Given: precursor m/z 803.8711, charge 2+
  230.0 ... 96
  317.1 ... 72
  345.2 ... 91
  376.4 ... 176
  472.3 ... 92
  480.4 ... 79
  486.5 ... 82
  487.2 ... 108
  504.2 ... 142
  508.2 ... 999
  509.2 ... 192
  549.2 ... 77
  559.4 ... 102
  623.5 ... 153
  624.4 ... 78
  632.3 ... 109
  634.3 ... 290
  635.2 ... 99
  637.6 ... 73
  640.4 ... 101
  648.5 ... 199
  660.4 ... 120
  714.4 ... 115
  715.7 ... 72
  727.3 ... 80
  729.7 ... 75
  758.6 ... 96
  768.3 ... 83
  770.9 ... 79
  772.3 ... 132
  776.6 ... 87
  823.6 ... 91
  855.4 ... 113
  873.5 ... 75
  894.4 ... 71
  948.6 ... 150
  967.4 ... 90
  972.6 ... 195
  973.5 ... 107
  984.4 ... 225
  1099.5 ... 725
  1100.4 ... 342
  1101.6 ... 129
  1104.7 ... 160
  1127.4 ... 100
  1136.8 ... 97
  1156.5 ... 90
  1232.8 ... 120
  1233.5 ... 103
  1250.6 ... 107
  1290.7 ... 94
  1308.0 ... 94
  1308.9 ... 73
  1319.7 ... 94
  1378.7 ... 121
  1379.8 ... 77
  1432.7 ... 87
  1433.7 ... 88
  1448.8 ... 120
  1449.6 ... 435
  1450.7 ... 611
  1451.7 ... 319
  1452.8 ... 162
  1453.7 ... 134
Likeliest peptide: [TMT6plex]-SYC[Carbamidomethyl]SGAEDGYIR [99%]
Monoisotopic mass: 1605.7296 Da
Mass error: -1.2 ppm
Share of listed intensity explained: 39%
Bonds covered: 11 of 11
Residues the ladder does not order: none
Identified fragments: b1 (317.1), b2 (480.4), y4 (508.2), y4 isotope (509.2), y5 (623.5), y5 isotope (624.4), b3 (640.4), b4 (727.3), y7 (823.6), b6 (855.4), y9 (967.4), b7 (984.4), b8 (1099.5), b8 isotope (1100.4), y10 (1127.4), b9 (1156.5), y11 (1290.7), b10 (1319.7), b11 (1432.7), b11 isotope (1433.7)

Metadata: Origin (species): Pelagomonas calceolata. Recorded for this sample: strain: CCMP1756; material: cells; medium: Aquil synthetic seawater; mixed conditions: iron replete, deplete and resupply at high and low light, day and night, plus pooled reference; fraction: 10. Proteins were proteolysed with trypsin. Which instrument and fragmentation? LTQ Orbitrap Velos and CID. Fragment m/z values are accurate only to about 0.5.